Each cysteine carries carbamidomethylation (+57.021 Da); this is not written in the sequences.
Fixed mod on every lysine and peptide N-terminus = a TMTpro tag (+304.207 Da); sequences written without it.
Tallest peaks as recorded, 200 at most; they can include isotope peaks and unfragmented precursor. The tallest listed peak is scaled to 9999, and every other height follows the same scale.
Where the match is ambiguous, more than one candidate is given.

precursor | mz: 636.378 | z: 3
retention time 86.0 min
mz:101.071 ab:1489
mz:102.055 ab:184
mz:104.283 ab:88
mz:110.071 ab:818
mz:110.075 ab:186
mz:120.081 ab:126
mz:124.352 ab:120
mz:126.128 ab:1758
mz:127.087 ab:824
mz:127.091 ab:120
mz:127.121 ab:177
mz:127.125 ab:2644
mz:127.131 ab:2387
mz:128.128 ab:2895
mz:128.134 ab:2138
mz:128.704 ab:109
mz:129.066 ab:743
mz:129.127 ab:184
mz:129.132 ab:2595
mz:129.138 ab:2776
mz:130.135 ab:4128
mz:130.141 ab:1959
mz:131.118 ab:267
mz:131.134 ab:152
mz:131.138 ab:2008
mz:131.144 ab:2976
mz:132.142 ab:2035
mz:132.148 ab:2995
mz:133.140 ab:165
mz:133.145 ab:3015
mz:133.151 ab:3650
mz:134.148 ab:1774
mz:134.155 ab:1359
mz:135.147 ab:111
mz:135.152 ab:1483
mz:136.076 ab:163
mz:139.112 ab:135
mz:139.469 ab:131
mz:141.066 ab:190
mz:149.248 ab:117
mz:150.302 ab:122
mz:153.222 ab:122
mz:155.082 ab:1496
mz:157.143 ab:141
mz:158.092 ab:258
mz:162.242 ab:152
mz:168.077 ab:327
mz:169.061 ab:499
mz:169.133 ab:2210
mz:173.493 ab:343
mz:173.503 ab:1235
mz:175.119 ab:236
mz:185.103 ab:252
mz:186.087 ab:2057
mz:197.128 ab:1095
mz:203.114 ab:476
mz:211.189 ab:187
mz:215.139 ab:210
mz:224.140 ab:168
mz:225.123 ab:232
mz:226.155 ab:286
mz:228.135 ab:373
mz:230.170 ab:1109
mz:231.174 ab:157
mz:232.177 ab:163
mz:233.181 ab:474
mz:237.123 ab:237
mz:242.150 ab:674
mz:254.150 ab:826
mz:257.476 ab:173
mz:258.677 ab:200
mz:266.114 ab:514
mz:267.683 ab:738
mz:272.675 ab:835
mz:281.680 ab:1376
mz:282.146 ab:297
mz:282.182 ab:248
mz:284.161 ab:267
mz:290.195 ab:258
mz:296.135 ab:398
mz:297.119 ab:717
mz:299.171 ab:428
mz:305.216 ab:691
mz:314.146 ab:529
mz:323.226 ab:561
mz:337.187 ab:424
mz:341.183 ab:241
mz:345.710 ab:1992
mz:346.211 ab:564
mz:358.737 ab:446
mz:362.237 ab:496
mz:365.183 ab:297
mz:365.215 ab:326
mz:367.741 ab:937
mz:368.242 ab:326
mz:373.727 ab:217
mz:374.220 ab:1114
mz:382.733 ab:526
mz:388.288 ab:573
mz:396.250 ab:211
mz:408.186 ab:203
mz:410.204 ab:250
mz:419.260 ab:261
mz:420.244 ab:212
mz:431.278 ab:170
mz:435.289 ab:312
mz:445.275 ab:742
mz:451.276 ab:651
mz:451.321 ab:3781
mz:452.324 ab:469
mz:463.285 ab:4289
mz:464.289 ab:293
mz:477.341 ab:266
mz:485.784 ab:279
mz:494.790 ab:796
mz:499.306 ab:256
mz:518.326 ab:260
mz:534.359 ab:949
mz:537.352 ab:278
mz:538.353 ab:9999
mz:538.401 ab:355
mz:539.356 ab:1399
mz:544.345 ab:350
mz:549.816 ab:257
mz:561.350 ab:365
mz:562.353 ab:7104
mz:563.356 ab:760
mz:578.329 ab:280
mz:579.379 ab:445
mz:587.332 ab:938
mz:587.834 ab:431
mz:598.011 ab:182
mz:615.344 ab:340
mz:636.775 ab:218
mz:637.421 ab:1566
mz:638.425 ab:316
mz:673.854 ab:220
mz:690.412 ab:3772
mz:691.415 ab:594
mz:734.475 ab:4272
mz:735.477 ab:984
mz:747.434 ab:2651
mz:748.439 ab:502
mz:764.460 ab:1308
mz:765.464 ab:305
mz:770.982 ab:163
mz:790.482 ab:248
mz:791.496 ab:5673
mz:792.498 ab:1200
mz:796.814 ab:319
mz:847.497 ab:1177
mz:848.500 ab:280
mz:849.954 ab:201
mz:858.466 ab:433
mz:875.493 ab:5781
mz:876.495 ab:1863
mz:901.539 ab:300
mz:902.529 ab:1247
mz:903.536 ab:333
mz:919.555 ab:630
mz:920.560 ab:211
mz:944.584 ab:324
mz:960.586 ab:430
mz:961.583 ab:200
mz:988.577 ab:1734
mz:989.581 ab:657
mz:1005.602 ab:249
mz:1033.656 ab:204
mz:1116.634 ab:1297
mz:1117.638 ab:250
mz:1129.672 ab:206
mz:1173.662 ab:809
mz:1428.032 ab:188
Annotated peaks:
- 538.353: y_2
- 562.353: b_3
- 875.493: b_6
- 791.496: y_5
- 463.285: b_2
- 734.475: y_4
- 130.135: reporter
- 451.321: y_1
- 690.412: b_4
- 133.151: reporter
- 133.145: reporter
- 132.148: reporter
- 131.144: reporter
- 128.128: reporter
- 129.138: reporter
- 747.434: b_5
- 127.125: reporter
- 129.132: reporter
- 127.131: reporter
- 169.133: internal PV-CO
- 128.134: reporter
- 186.087: internal QG
- 132.142: reporter
- 131.138: reporter
- 130.141: reporter
- 876.495: b_6 iso1
- 134.148: reporter
- 126.128: reporter
- 988.577: b_7
- 155.082: internal GP
- 101.071: imm. Q
- 135.152: reporter
- 539.356: y_2 iso1
- 134.155: reporter
- 1116.634: b_8
- 902.529: y_6-NH3
- 792.498: y_5 iso1
- 847.497: a_6
- 197.128: internal PV
- 735.477: y_4 iso1
- 534.359: a_3
- 367.741: y_4++
- 254.150: internal GPV
- 127.087: internal GP-CO
- 1173.662: b_9
- 563.356: b_3 iso1
- 445.275: b_2-H2O
- 305.216: intact tag
- 242.150: internal QL
- 989.581: b_7 iso1
- 451.276: y_6-H2O++
- 919.555: y_6
- 691.415: b_4 iso1
- 314.146: internal QGQ
- 748.439: b_5 iso1
- 362.237: b_1
- 452.324: y_1 iso1
- 358.737: y_4-H2O++
- 858.466: b_6-NH3
- 960.586: a_7
- 299.171: internal GQL
- 228.135: internal VQ
- 544.345: b_3-H2O
- 903.536: y_6-NH3 iso1
- 368.242: y_4++ iso1
- 435.289: a_2
- 901.539: y_6-H2O
- 464.289: b_2 iso1
- 848.500: a_6 iso1
- 284.161: internal PVS
- 158.092: internal QG-CO
- 1117.638: b_8 iso1
- 341.183: internal GPVS
- 920.560: y_6 iso1
- 396.250: y_5++
- 961.583: a_7 iso1
- 129.127: reporter
- 127.121: reporter
- 133.140: reporter
- 131.134: reporter
- 135.147: reporter
Hits:
- GTVQGQLQGPVSK (prob. 99%)
Modifications: only the fixed ones | Calculated monoisotopic mass: 1906.1133 Da | Bond coverage: 11 of 12 | From protein: Acylphosphatase-1 (Acyp1, P56376) | Neutral mass: 1906.112 Da

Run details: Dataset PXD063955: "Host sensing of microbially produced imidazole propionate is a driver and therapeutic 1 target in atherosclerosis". Taxon: Mus musculus. Peptides were generated by digestion with trypsin. Setup: Orbitrap Fusion, HCD.